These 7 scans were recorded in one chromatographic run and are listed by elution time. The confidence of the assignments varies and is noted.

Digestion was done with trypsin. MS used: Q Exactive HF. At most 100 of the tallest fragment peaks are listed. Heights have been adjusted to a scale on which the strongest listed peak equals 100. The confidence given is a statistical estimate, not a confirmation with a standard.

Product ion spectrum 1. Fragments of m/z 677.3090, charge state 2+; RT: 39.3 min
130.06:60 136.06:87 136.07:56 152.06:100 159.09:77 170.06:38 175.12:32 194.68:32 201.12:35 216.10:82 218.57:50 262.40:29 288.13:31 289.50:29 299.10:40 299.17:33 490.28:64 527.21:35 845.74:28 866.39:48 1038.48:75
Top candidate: WETASSSDVICR (confidence 0.90)
Mods: none
Cleavages seen: 4 of 11
Identified fragments:
175.12 y1
490.28 y4
866.39 y8
1038.48 y10
288.13 a2
159.09 imm(W)

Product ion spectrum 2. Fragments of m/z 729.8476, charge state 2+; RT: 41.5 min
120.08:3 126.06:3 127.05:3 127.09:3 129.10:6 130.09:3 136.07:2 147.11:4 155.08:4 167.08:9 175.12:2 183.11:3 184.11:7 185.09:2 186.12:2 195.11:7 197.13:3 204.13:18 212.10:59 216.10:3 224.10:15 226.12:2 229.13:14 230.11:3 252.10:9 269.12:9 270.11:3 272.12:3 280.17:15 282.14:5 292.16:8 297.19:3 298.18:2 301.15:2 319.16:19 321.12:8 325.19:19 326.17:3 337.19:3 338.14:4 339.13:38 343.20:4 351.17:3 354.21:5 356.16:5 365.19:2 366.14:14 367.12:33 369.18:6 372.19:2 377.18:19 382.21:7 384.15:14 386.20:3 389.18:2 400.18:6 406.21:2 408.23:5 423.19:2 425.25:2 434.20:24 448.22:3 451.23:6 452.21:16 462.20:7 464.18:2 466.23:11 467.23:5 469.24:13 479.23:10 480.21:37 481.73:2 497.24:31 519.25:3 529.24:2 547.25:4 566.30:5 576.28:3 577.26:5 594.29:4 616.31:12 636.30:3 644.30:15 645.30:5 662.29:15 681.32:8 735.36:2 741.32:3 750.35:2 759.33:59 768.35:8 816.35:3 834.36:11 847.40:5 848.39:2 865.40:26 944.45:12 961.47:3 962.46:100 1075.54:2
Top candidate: N[Deamidated]GPNLPPSSQFN[Deamidated]GK (confidence 0.75); else NGPN[Deamidated]LPPSSQFN[Deamidated]GK (confidence 0.20)
These differ only in where the modification sits.
Identified fragments (best match):
147.11 y1
204.13 y2
319.16 y3
466.23 y4
681.32 y6
768.35 y7
962.46 y9
481.73 y9(2+)
1075.54 y10
270.11 b3
384.15 b4
497.24 b5
594.29 b6
865.40 b9
129.10 y1-H2O
130.09 y1-NH3
186.12 y2-H2O
301.15 y3-H2O
448.22 y4-H2O
750.35 y7-H2O
944.45 y9-H2O
252.10 b3-H2O
366.14 b4-H2O
367.12 b4-NH3
479.23 b5-H2O
480.21 b5-NH3
576.28 b6-H2O
577.26 b6-NH3
847.40 b9-H2O
848.39 b9-NH3
356.16 a4
469.24 a5
566.30 a6
127.09 int. GP-CO
155.08 int. GP
167.08 int. PS-H2O
184.11 int. PN-CO
185.09 int. PS
195.11 int. PP
212.10 int. PN
216.10 int. SQ
269.12 int. GPN
272.12 int. PSS
282.14 int. PPS
325.19 int. PNL
369.18 int. PPSS
547.25 int. PSSQF
644.30 int. PPSSQF
120.08 imm(F)

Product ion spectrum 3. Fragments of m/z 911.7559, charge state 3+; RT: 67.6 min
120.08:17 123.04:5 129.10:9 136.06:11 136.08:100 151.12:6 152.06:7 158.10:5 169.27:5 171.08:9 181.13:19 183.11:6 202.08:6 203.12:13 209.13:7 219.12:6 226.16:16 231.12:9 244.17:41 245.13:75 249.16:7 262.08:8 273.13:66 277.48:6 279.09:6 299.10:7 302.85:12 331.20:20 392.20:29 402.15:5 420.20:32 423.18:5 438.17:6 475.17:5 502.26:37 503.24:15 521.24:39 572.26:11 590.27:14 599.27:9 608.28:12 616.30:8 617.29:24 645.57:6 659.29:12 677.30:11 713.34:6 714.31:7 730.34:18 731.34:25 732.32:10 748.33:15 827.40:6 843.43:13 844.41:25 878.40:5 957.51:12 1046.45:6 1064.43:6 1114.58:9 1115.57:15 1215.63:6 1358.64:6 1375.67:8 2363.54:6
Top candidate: [Delta:H(2)C(2)]-M[Oxidation]VFTSSADGGSYIC[Carbamidomethyl]TGTLLNNGNSPK (confidence 0.90)
Mods: an acetaldehyde adduct on the N-terminus, oxidation on M1 and carbamidomethylation on C14
Cleavages seen: 13 of 25
Identified fragments:
244.17 y2
331.20 y3
502.26 y5
616.30 y6
730.34 y7
843.43 y8
1114.58 y11
1215.63 y12
1375.67 y13
273.13 b2
420.20 b3
521.24 b4
608.28 b5
129.10 y1-H2O
226.16 y2-H2O
599.27 y6-NH3
1358.64 y13-NH3
209.13 b2-CH4SO
503.24 b4-H2O
590.27 b5-H2O
677.30 b6-H2O
748.33 b7-H2O
1064.43 b11-H2O
245.13 a2
392.20 a3
202.08 int. NS
262.08 int. C[Carbamidomethyl]T
120.08 imm(F)
136.08 imm(Y)

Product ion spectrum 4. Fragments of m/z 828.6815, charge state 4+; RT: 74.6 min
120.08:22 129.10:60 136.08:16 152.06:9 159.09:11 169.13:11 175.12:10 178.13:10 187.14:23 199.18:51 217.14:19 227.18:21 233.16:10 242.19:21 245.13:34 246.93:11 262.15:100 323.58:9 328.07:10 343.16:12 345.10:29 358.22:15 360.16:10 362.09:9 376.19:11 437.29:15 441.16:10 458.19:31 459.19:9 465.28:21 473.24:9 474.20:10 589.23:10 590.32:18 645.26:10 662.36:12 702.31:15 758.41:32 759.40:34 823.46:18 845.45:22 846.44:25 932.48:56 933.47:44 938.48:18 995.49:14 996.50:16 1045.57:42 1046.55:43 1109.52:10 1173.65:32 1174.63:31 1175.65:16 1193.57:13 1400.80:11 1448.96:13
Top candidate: IITHPNFN[Deamidated]GNTLDNDIMLIKLSSPATLNSR with an M+1 precursor (confidence 0.60); else IITHPNFN[Deamidated]GNTLDN[Deamidated]DIMLIKLSSPATLNSR (confidence 0.15); else IITHPNFN[Deamidated]GN[Deamidated]TLDNDIMLIKLSSPATLNSR (confidence 0.05); else none of these (confidence 0.20)
Identified fragments (best match):
175.12 y1
262.15 y2
376.19 y3
590.32 y5
758.41 y7
845.45 y8
932.48 y9
1045.57 y10
1173.65 y11
227.18 b2
465.28 b4
823.46 b7
938.48 b8
995.49 b9
1109.52 b10
1193.57 b11-NH3
199.18 a2
437.29 a4
217.14 int. IM-CO
242.19 int. IK
245.13 int. IM
343.16 int. LDN
345.10 int. DND
358.22 int. IML
360.16 int. DIM
458.19 int. LDND
474.20 int. PNFN[Deamidated]
645.26 int. PNFN[Deamidated]GN
120.08 imm(F)
996.50 b9 iso1

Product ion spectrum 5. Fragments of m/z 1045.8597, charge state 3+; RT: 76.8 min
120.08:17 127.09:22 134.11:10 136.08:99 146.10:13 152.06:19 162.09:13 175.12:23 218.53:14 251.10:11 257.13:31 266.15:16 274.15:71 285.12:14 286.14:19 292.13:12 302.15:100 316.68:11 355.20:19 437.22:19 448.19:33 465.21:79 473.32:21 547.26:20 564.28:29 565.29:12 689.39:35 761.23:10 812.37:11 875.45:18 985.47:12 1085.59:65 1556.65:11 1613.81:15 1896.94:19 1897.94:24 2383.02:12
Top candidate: [Delta:H(2)C(2)]-QFYVVGLDYQPSVALNDDPIADSEGLKR (confidence 0.35); else none of these (confidence 0.65)
Identified fragments:
175.12 y1
473.32 y4
689.39 y6
1085.59 y10
1613.81 y15
302.15 b2
465.21 b3
564.28 b4
285.12 b2-NH3
448.19 b3-NH3
547.26 b4-NH3
127.09 a1
274.15 a2
437.22 a3
286.14 int. GLD
292.13 int. YQ
355.20 int. PSVA
120.08 imm(F)
136.08 imm(Y)

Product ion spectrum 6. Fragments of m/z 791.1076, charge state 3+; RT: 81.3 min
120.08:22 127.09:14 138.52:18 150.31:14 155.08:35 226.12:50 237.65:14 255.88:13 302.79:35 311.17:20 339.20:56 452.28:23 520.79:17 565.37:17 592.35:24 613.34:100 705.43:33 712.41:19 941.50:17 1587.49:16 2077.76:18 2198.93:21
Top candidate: [Delta:H(2)C(2)]-AGVPQILLILSDGQNNVPNVQR (confidence 0.40); else none of these (confidence 0.60)
Identified fragments:
613.34 y5
712.41 y6
155.08 b2
592.35 b6
705.43 b7
127.09 a2
311.17 int. NVP
339.20 int. PQI
452.28 int. PQIL
565.37 int. PQILL

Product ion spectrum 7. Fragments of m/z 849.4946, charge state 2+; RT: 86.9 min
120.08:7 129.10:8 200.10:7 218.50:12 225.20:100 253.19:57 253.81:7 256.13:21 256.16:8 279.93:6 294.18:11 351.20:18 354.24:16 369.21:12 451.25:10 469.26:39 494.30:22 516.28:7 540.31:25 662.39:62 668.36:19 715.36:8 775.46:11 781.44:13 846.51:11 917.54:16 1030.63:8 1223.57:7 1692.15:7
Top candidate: [Delta:H(2)C(2)]-LLTDAQLAALPASLFK (confidence 0.90)
Mods: an acetaldehyde adduct on the N-terminus
Cleavages seen: 11 of 15
Identified fragments:
294.18 y2
494.30 y4
662.39 y6
775.46 y7
846.51 y8
917.54 y9
1030.63 y10
253.19 b2
354.24 b3
469.26 b4
540.31 b5
668.36 b6
781.44 b7
129.10 y1-H2O
451.25 b4-H2O
225.20 a2
200.10 int. AQ
256.13 int. PAS
256.16 int. LAA
369.21 int. LPAS
516.28 int. PASLF
120.08 imm(F)